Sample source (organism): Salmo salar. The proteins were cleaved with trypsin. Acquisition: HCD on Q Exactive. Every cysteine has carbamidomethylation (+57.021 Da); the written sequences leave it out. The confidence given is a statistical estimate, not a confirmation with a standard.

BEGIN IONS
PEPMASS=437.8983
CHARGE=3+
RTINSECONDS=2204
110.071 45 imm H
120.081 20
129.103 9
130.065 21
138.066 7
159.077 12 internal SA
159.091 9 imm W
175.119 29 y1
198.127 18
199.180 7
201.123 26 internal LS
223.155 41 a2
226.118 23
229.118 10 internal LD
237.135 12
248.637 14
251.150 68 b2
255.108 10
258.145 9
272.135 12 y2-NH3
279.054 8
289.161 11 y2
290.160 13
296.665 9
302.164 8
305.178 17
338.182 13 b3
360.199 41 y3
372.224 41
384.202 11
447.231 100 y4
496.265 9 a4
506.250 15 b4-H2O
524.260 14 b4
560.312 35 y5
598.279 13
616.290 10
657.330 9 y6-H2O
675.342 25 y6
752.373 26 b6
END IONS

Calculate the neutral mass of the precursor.
The expression (m/z − 1.00728) × 3 evaluates to 1310.673 Da.

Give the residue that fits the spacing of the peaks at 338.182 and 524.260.
Gap: 186.078 | Match: tryptophan (W) | Residue mass: 186.079

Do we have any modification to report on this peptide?
No, none to report.

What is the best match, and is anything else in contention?
HLSWLDLSANR
Reliability: 0.99

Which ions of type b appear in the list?
b2, b3, b4 and b6.

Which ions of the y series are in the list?
y1, y2, y3, y4, y5 and y6.

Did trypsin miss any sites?
No.